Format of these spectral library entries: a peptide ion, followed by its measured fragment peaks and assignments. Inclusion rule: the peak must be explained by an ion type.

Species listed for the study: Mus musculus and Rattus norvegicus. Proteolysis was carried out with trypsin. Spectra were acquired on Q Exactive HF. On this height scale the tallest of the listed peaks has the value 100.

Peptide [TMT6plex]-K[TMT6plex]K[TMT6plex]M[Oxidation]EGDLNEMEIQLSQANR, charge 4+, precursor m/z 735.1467
m/z 158.092: 7 y1-NH3+
m/z 175.118: 33 y1+
m/z 216.097: 14 internal-SQ
m/z 230.169: 100 tag ion
m/z 242.149: 12 internal-IQ
m/z 464.940: 14 b6+++
m/z 488.256: 13 y4+
m/z 575.287: 85 y5+
m/z 583.663: 32 b9+++
m/z 627.342: 24 b10+++
m/z 670.356: 73 b11+++
m/z 688.370: 64 y6+
m/z 799.408: 17 y7-NH3+
m/z 816.427: 53 y7+
m/z 874.990: 23 b9++
m/z 929.514: 24 y8+
m/z 1005.028: 49 b11++
m/z 1058.561: 13 y9+
m/z 1061.573: 13 b12++
How sure: strong

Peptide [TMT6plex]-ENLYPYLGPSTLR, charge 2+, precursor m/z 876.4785
m/z 136.075: 30 immonium Y
m/z 158.091: 10 y1-NH3+
m/z 175.118: 50 y1+
m/z 230.169: 100 tag ion
m/z 233.127: 25 internal-YP-CO
m/z 261.122: 17 internal-YP
m/z 331.216: 40 a1+
m/z 359.210: 52 b1+
m/z 445.257: 11 a2+
m/z 473.253: 63 b2+
m/z 558.342: 39 a3+
m/z 586.336: 51 b3+
m/z 630.354: 7 y6+
m/z 749.397: 53 b4+
m/z 867.967: 24 precursor-NH3++
m/z 1003.554: 49 y9+
m/z 1009.516: 10 b6+
m/z 1122.597: 20 b7+
m/z 1166.617: 28 y10+
m/z 1393.750: 9 y12+
How sure: very strong

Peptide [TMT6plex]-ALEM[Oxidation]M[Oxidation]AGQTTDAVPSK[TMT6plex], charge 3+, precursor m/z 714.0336
m/z 167.081: 3 internal-PS-H2O
m/z 185.091: 7 internal-PS
m/z 217.080: 3 internal-TD
m/z 230.169: 41 tag ion
m/z 273.210: 12 a1+
m/z 280.682: 8 y3++
m/z 301.205: 18 b1+
m/z 376.273: 23 y1+
m/z 386.294: 4 a2+
m/z 414.289: 21 b2+
m/z 463.304: 19 y2+
m/z 515.336: 7 a3+
m/z 543.331: 27 b3+
m/z 560.357: 100 y3+
m/z 626.364: 11 b4-CH4SO+
m/z 659.425: 8 y4+
m/z 690.364: 13 b4+
m/z 730.462: 6 y5+
m/z 773.405: 4 b5-CH4SO+
m/z 837.400: 9 b5+
m/z 844.438: 7 b6-CH4SO+
m/z 908.438: 14 b6+
m/z 965.456: 8 b7+
m/z 1093.516: 8 b8+
How sure: very strong

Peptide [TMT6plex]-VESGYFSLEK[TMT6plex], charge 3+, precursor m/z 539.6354
m/z 120.080: 100 immonium F
m/z 136.075: 47 immonium Y
m/z 173.128: 12 internal-SL-CO
m/z 201.122: 3 internal-SL
m/z 230.169: 53 tag ion
m/z 301.242: 18 a1+
m/z 329.236: 18 b1+
m/z 344.211: 4 y4-H2O++
m/z 376.273: 41 y1+
m/z 430.284: 3 a2+
m/z 458.277: 15 b2+
m/z 487.306: 4 y2-H2O+
m/z 505.315: 58 y2+
m/z 517.313: 4 a3+
m/z 545.310: 18 b3+
m/z 602.331: 40 b4+
m/z 618.398: 19 y3+
m/z 705.429: 19 y4+
m/z 737.399: 22 a5+
m/z 765.393: 45 b5+
m/z 912.462: 7 b6+
m/z 981.482: 14 b7-H2O+
m/z 999.489: 6 b7+
How sure: very strong